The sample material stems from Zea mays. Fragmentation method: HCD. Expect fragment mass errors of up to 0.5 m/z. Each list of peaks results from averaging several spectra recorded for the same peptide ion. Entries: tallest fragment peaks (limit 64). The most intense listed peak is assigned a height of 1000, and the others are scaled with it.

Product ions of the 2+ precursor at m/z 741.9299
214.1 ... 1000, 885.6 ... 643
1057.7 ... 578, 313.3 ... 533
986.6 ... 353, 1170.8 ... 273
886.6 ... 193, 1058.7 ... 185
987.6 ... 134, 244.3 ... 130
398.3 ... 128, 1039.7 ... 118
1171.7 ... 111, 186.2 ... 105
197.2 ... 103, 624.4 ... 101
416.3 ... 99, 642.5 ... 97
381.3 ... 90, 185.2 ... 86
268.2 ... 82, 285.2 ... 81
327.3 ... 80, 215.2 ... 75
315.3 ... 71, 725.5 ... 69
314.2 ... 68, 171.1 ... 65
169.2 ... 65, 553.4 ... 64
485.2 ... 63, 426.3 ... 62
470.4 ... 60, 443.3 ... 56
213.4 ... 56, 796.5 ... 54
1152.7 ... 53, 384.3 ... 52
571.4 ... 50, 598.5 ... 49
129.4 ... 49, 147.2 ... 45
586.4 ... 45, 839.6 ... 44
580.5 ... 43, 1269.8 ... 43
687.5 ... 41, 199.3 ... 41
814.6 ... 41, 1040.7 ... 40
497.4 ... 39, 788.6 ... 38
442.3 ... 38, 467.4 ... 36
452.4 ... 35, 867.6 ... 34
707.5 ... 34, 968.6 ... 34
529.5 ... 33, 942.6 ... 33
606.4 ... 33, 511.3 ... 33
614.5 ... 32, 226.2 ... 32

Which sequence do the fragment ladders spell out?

The precursor sits at m/z 741.9299 with charge 2+, so the neutral mass is 1481.845 Da.

y ladder (C-terminus first), start = water + proton (19.018):
y1 147.2: +128.2 = K/Q
y2 244.3: +97.1 = P
y3 315.3: +71.0 = A
y4 416.3: +101.0 = T
y5 529.5: +113.2 = L/I
y6 586.4: +56.9 = G
y7 687.5: +101.1 = T
y8 788.6: +101.1 = T
y9 885.6: +97.0 = P
y10 986.6: +101.0 = T
y11 1057.7: +71.1 = A
y12 1170.8: +113.1 = L/I
y13 1269.8: +99.0 = V
Remainder from the last y ion to MH+: 213.1 = tentatively G + R, or N + V, order unknown

The b series goes from the N-terminus, and its starting value is a proton (1.007):
b2 214.1: +213.1 = tentatively G + R, or N + V, order unknown
b3 313.3: +99.2 = V
b4 426.3: +113.0 = L/I
b5 497.4: +71.1 = A
b6 598.5: +101.1 = T
b8 796.5: +198.0 = tentatively P + T, or V + V, order unknown

These singly charged ions give only part of the sequence: [213.1 Da]VLATPTTGLTAP(K/Q). Each L may be isoleucine.

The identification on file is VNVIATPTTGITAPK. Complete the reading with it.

Gap 213.1 -> VN (213.111)
Calculated mass 1481.845 Da; observed 1481.845 Da.

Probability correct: 99%
Interpreted peaks: y1 147.2, y2 244.3, y3 315.3, y4 416.3, y5 529.5, y6 586.4, y7 687.5, y8 788.6, y9 885.6, y9^2 443.3, y10 986.6, y11 1057.7, y12 1170.8, y13 1269.8, b2 214.1, b3 313.3, b4 426.3, b5 497.4, b6 598.5, b8 796.5, y2-18 226.2, y5-18 511.3, y9-18 867.6, y10-18 968.6, y12-18 1152.7, b2-17 197.2, b6-18 580.5, a2 186.2, a3 285.2, a4 or y4-18 398.3, y11-18 or a11 1039.7, y9 isotope 886.6, y10 isotope 987.6, y11 isotope 1058.7, y12 isotope 1171.7